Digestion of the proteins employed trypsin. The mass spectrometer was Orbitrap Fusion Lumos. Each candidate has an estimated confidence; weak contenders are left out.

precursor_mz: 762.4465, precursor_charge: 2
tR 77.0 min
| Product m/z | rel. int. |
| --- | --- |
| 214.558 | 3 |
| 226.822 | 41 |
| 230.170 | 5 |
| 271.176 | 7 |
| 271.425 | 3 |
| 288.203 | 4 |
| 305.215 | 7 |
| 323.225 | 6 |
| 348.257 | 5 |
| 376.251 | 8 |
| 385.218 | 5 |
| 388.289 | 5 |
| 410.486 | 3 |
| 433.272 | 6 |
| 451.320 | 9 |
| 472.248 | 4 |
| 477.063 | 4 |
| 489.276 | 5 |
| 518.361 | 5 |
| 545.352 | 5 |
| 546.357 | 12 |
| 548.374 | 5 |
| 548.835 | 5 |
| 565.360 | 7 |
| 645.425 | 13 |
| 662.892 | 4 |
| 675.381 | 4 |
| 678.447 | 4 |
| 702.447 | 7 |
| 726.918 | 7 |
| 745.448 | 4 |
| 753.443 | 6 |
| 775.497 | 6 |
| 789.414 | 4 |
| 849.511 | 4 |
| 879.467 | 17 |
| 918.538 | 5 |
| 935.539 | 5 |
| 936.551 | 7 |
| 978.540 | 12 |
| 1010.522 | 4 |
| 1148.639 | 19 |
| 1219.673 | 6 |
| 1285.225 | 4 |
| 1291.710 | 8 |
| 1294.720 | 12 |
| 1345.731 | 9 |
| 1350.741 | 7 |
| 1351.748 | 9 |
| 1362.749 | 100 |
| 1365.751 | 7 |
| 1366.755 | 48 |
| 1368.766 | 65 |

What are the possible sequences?
(+304.21)-AGLVGFSVSNLR (99%)

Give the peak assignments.
288.203: y(2)
489.276: y(4)
675.381: y(6)
879.467: y(8)
978.540: y(9)
1148.639: y(11)
376.251: b(1)
433.272: b(2)
546.357: b(3)
645.425: b(4)
702.447: b(5)
849.511: b(6)
936.551: b(7)
271.176: y(2)-17
385.218: y(3)-17
472.248: y(4)-17
918.538: b(7)-18
1219.673: b(10)-17
348.257: a(1)
518.361: a(3)
753.443: precursor-18^2
305.215: cleaved tag

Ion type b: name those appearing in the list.
b1, b2, b3, b4, b5, b6 and b7.

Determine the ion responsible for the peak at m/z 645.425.
The peak at m/z 645.425 is assigned to b(4), which represents the first 4 residues (AGLV), charge 1+.